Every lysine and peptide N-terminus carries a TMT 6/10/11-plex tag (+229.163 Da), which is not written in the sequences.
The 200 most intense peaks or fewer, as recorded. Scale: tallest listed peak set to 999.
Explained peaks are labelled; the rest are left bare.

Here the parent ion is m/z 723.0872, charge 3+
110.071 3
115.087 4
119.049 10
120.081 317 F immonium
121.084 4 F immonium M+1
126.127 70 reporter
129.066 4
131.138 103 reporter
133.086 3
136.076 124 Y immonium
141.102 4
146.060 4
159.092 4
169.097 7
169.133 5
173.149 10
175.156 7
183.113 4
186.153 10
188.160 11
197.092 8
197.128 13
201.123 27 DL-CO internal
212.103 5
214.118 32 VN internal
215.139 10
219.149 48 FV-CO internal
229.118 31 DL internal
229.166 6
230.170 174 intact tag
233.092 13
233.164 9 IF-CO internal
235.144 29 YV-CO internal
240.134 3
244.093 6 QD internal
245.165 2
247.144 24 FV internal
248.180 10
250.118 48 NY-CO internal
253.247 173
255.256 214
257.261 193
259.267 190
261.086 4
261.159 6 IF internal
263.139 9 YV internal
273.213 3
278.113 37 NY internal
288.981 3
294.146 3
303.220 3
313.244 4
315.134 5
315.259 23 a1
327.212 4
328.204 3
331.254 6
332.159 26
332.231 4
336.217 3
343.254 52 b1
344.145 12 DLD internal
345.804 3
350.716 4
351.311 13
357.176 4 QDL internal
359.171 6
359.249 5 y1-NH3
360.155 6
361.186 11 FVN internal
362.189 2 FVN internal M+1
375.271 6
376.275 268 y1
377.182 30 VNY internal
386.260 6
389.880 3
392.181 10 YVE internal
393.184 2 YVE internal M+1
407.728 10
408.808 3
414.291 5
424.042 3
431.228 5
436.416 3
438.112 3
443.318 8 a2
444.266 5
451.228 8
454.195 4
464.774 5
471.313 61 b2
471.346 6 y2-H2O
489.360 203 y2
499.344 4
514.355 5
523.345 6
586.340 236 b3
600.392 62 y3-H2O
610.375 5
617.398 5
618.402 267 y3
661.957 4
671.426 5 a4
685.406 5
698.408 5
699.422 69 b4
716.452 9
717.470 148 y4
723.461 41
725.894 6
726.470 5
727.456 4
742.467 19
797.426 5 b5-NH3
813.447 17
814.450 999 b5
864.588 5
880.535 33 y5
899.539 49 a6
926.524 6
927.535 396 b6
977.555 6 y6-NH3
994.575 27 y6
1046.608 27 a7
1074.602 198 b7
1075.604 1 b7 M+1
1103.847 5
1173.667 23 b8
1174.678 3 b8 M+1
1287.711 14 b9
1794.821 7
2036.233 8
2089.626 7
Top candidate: LQDLDIFVNYVEIK
Certainty: 0.99
Chemical formula: C96[13C]8H165N19[15N]2O28
Theoretical neutral mass: 2166.2342 Da
Bonds covered: 13 of 13
Cleavage: one end was not made by the enzyme
Order taken from the database: none

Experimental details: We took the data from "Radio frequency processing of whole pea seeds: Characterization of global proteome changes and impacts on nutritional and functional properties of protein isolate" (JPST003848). The biological source of the sample is Lathyrus oleraceus subsp. oleraceus. Sample details: material: seed protein isolate. Digestion: trypsin. The instrument was Q Exactive.